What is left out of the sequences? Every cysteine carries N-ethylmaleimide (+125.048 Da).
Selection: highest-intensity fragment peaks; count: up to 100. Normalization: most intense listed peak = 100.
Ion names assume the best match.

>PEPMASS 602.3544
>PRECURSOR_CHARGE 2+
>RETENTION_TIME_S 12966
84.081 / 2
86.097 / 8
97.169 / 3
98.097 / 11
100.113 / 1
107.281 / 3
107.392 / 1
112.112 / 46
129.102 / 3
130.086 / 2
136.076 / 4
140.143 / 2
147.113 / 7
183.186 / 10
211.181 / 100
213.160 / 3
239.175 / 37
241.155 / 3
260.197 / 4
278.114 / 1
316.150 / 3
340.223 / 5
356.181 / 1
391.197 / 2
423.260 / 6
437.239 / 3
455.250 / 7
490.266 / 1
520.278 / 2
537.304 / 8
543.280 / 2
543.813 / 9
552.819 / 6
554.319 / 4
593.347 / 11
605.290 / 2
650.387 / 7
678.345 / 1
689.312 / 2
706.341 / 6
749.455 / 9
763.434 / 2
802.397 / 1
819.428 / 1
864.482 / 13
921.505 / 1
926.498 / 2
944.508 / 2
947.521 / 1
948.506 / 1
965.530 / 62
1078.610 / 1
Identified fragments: y1 (147.113), y2 (260.197), y3 (423.260), y4 (537.304), y5 (650.387), y6 (749.455), y7 (864.482), y8 (965.530), y9 (1078.610), b2 (239.175), b3 (340.223), b4 (455.250), b5 (554.319), b8 (944.508), y1-H2O (129.102), y1-NH3 (130.086), y4-NH3 (520.278), y8-H2O (947.521), y8-NH3 (948.506), b4-H2O (437.239), b7-H2O (763.434), b8-H2O (926.498), a1 (98.097), a2 (211.181), precursor-H2O++ (593.347), int(VL) (213.160), int(NY) (278.114), int(TDV) (316.150), int(LNY) (391.197), int(VLNY) (490.266), immonium K-NH3 (84.081), immonium L/I (86.097), immonium Y (136.076)
Hits:
1. (+26)-VLTDVLNYLK (75%)
Neutral mass: 1202.694 Da

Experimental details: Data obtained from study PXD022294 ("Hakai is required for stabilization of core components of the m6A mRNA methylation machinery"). Species: Drosophila melanogaster. Enzyme: trypsin. MS instrument: Q Exactive Plus | fragmentation: HCD.